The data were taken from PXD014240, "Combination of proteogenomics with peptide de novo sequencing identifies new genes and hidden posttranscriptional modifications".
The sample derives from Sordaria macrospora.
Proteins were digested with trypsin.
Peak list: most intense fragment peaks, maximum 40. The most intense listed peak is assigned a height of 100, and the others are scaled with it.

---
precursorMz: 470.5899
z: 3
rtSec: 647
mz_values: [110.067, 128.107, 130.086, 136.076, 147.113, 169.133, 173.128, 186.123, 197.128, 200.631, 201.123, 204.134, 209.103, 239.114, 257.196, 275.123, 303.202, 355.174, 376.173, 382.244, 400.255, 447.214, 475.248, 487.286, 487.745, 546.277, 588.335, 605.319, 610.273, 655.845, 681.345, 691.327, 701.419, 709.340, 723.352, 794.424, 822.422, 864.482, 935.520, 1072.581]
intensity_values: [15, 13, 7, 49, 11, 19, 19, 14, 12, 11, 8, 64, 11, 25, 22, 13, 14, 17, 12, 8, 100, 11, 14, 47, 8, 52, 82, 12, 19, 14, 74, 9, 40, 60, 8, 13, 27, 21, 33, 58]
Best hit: VTHHAYLTSPVGK [very high, 99%]
Mods: none
Formula: C64H100N18O18
Calculated mass: 1408.7463 Da
Intensity explained: 90%
Cleavages seen: 12 of 12
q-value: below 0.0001
Source protein: Protein phosphatase methylesterase 1 (SMACR_00231, A0A8S9A1D1)
Protein's organism: Sordaria macrospora
Neutral mass: 1408.748 Da
Order not fixed by the main ion series: none
Fragment assignments:
* 400.255 = y4
* 588.335 = y6
* 681.345 = a6
* 204.134 = y2
* 709.340 = b6
* 1072.581 = y10
* 546.277 = b5
* 136.076 = Y immonium
* 487.286 = y5
* 701.419 = y7
* 935.520 = y9
* 822.422 = b7
* 239.114 = TH internal
* 864.482 = y8
* 173.128 = a2
* 169.133 = PV-CO internal
* 355.174 = b6++
* 655.845 = y12++
* 303.202 = y3
* 186.123 = y2-H2O
* 275.123 = HH internal
* 794.424 = a7
* 605.319 = y11++
* 197.128 = PV internal
* 376.173 = THH internal
* 200.631 = y4++
* 209.103 = HA internal
* 147.113 = y1
* 691.327 = b6-H2O
* 201.123 = b2
* 382.244 = y4-H2O
* 130.086 = y1-NH3